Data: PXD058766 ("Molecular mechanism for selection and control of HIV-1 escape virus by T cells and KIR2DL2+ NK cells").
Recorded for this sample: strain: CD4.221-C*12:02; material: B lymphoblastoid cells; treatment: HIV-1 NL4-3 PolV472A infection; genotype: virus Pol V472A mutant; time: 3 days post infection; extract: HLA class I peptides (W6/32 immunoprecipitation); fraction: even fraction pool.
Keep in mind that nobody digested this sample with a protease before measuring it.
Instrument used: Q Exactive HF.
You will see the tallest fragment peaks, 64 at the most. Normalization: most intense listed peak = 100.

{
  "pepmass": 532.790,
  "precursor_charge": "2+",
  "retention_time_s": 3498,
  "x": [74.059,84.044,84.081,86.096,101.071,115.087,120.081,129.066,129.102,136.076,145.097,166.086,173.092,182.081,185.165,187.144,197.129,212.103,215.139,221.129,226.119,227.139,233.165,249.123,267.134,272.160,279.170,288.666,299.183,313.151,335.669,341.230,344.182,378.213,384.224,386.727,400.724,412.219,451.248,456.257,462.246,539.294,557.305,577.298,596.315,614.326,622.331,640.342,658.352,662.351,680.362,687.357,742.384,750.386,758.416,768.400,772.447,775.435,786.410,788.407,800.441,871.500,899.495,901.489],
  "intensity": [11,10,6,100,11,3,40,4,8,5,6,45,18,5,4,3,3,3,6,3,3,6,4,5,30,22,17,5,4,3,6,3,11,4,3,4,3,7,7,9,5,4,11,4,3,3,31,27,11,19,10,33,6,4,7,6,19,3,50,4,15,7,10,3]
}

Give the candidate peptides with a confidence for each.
{"RAIDTTQLF": "almost certain"}

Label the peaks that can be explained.
y1: 166.09
y2: 279.17
b3: 341.23
b4: 456.26
b5: 557.31
b6: 658.35
b7: 786.41
b8: 899.50
b5-H2O: 539.29
b6-H2O: 640.34
b7-H2O: 768.40
a7: 758.42
a8: 871.50
imm T: 74.06
imm Q-NH3: 84.04
imm L/I: 86.10
imm Q: 101.07
imm F: 120.08
Probable second peptide in the scan: AARYPQITF, charge 2, m/z 533.79; its peaks: y2 267.13, b3 299.18, b4 462.25, b6 687.36, b7 800.44, b8 901.49